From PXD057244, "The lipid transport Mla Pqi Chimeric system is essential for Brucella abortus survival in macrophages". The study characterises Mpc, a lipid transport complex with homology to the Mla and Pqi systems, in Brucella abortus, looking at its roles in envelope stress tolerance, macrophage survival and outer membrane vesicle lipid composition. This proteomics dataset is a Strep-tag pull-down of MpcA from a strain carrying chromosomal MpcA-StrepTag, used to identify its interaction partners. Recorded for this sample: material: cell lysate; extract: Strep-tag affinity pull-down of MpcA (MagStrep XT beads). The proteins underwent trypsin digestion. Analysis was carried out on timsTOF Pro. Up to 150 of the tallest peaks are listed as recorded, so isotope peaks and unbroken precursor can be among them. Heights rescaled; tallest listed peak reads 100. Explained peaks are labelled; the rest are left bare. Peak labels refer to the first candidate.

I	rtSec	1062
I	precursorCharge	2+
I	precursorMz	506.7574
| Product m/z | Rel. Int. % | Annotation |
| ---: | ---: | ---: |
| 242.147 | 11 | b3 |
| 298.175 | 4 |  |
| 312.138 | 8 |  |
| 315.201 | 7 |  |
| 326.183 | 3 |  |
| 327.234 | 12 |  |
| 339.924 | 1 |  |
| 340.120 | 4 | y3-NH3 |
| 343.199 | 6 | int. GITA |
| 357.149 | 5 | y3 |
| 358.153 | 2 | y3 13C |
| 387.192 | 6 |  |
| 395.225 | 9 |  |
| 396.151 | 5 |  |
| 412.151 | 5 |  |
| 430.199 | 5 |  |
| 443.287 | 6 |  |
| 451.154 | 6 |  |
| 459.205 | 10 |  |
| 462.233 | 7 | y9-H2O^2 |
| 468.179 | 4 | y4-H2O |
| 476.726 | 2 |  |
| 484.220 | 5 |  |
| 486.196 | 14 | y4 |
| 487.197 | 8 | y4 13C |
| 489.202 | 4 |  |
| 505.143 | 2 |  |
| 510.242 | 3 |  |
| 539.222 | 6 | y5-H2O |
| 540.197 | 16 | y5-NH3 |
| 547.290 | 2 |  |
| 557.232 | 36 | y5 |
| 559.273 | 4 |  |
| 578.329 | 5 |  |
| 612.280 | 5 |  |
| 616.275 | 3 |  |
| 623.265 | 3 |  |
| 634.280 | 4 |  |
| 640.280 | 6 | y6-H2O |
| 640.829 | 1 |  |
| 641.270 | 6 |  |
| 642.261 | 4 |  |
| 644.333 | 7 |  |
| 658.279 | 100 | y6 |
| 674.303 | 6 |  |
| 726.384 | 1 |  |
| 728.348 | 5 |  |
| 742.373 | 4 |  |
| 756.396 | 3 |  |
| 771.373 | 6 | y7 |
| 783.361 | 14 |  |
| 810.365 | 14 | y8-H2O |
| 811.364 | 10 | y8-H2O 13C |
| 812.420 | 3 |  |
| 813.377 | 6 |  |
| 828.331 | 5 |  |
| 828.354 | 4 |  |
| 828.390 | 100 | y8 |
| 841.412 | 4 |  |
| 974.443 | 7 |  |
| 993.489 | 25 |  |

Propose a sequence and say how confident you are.
AIGITAESNH (0.99)

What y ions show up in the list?
y3, y4, y5, y6, y7 and y8.

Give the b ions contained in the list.
b3.